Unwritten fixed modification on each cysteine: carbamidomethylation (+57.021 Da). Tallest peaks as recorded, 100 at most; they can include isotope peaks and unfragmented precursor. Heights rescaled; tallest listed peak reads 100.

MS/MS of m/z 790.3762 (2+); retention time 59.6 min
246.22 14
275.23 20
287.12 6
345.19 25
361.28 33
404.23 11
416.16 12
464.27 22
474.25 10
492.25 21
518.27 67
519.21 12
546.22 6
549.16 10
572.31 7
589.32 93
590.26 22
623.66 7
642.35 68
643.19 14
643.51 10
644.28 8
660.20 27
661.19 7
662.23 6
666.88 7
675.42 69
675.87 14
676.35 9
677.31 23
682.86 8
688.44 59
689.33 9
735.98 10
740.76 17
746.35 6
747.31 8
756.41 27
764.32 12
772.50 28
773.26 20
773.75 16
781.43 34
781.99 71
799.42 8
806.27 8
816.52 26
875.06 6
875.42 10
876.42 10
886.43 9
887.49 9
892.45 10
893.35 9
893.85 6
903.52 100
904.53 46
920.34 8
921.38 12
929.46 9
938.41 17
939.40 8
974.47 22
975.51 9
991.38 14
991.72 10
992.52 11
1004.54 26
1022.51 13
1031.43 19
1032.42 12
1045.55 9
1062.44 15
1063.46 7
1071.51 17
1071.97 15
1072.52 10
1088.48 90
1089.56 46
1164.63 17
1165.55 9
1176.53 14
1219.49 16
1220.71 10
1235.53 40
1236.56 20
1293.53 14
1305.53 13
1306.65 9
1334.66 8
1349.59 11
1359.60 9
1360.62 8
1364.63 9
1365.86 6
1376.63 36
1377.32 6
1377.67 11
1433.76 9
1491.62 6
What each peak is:
- y3 +AGK, 275.23
- y4 +E, 404.23
- y5 +N, 518.27
- y6 +A, 589.32
- y7 +V, 688.44
- y8 +Q, 816.52
- y9 +S, 903.52
- y10 +Q, 1031.43
- y11 +G, 1088.48
- y12 +F, 1235.53
- y13 +N, 1349.59
- y13(2+), 675.42
- b3 +VMN, 345.19
- b4 +F, 492.25
- b5 +G, 549.16
- b6 +Q, 677.31
- b7 +S, 764.32
- b8 +Q, 892.45
- b9 +V, 991.38
- b10 +A, 1062.44
- b11 +N, 1176.53
- b12 +E, 1305.53
- b13 +A, 1376.63
- b14 +G, 1433.76
- y6-NH3, 572.31
- y8-NH3, 799.42
- y9-NH3, 886.43
- y11-NH3, 1071.51
- b4-H2O, 474.25
- b7-H2O, 746.35
- b7-NH3, 747.31
- b8-NH3, 875.42
- b9-NH3, 974.47
- b10-NH3, 1045.55
- b13-NH3, 1359.60
- a4, 464.27
- prec-H2O(2+), 781.43
- y5 iso1, 519.21
- y6 iso1, 590.26
- y7 iso1, 689.33
- y9 iso1, 904.53
- b9-NH3 iso1, 975.51
- y10 iso1, 1032.42
- b10 iso1, 1063.46
- y11 iso1, 1089.56
- y12 iso1, 1236.56
- b12 iso1, 1306.65
- b13-NH3 iso1, 1360.62
Proposed sequence: VMNFGQSQVANEAGK
Estimated probability: 0.99
Mass error: -5.2 ppm | From protein: Uncharacterized protein (AB1Y20_004048, A0AB34J6B8) | Position in protein: 47-61 | Species: Prymnesium parvum | Order not shown by the fragments: V1-M2

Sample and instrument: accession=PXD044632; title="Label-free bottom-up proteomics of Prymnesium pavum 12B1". Species: Prymnesium parvum. Sample conditions: strain: 12B1; material: lyophilized cell pellet; extract: tryptic peptides (urea/SDS lysate). Digestion enzyme: trypsin. The fragmentation method was CID, and the measurements were made on Orbitrap Fusion. Expect fragment mass errors of up to 0.5 m/z.